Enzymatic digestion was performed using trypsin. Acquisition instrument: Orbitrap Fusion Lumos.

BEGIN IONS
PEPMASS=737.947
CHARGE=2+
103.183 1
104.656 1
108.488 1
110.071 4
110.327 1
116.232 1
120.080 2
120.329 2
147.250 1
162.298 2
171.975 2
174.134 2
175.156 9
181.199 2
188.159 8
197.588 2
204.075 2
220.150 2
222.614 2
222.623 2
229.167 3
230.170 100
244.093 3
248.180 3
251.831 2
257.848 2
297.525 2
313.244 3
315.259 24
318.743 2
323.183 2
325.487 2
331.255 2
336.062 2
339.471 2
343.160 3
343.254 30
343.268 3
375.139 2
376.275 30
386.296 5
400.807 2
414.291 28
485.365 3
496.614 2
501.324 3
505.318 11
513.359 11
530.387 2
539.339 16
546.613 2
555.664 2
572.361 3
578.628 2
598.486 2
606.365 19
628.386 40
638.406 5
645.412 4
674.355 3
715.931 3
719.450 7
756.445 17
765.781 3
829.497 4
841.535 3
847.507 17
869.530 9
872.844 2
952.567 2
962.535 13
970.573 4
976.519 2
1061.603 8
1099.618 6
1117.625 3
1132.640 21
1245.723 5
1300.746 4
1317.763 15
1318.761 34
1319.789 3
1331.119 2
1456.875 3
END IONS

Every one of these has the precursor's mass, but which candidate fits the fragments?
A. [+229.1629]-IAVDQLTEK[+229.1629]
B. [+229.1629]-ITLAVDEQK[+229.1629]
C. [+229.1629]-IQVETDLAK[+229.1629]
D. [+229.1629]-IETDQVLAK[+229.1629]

(A)

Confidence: confident
Ions assigned: 376.275 [y1], 505.318 [y2], 606.365 [y3], 719.450 [y4], 847.507 [y5], 962.535 [y6], 1061.603 [y7], 1132.640 [y8], 343.254 [b1], 414.291 [b2], 513.359 [b3], 628.386 [b4], 756.445 [b5], 869.530 [b6], 970.573 [b7], 1099.618 [b8], 829.497 [y5-H2O], 952.567 [b7-H2O], 315.259 [a1], 386.296 [a2], 485.365 [a3], 841.535 [a6], 244.093 [internal DQ], 343.160 [internal VDQ], 230.170 [whole tag]